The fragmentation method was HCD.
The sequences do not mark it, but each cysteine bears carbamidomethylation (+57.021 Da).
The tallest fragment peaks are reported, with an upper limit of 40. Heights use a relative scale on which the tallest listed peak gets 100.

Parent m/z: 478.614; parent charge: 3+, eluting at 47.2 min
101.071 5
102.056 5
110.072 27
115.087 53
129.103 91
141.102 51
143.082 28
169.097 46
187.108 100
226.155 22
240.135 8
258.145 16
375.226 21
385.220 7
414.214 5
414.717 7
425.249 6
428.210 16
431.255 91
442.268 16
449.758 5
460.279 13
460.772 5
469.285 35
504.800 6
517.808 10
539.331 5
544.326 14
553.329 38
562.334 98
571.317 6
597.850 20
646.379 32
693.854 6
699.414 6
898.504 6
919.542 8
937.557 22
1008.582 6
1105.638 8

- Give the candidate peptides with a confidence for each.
  AAPAPKAQKGQKAPA
Confidence in the match: 0.99

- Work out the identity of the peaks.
  y2 at 187.11 | y3 at 258.15 | y6 at 571.32 | y7 at 699.41 | y9 at 898.50 | y9(2+) at 449.76 | y11(2+) at 562.33 | y12(2+) at 597.85 | y13(2+) at 646.38 | y13(3+) at 431.26 | b2 at 143.08 | b3 at 240.14 | b10(2+) at 460.77 | y2-H2O at 169.10 | a2 at 115.09 | internal-AQKG at 385.22 | internal-PKAQ at 425.25 | Imm-Q at 101.07